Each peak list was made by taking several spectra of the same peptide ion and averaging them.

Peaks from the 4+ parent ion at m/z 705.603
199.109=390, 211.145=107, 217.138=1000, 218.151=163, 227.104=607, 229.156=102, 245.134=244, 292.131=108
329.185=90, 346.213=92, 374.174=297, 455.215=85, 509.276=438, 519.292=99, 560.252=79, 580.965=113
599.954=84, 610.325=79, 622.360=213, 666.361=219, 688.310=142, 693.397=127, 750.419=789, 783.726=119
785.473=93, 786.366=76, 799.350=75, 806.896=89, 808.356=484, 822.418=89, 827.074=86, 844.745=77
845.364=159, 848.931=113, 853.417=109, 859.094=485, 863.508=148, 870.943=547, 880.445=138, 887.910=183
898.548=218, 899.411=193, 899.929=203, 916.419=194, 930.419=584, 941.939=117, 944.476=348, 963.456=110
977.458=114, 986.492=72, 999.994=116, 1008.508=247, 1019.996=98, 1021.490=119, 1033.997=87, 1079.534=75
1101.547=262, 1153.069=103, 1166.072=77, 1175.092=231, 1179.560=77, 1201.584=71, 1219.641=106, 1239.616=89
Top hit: LMPEFWQFPTVSM(ox)GLGPIGAIYQAK with a sodium ion in place of a proton (+21.982 Da) (unlocalised)
Posterior probability: 75%
Competing matches: LMPEFW(ox)QFPTVSMGLGPIGAIYQAK and a sodium ion in place of a proton (+21.982 Da), position not fixed by the fragments (confidence 5%)
The fragments leave the site open.
Protein: Pyruvate dehydrogenase E1 component (aceE, P0AFG8)
Protein positions: 183-207
Peak annotations (top candidate): a2 at 217.14; y2 at 218.15; b2 at 245.13; y3-NH3 at 329.19; y3 at 346.21; y4 at 509.28; y5 at 622.36; y6 at 693.40; y7 at 750.42; b6-H2O at 808.36; y8 at 863.51; y22++ at 1239.62

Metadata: Material from Escherichia coli was analysed. Note that fragmentation was by HCD.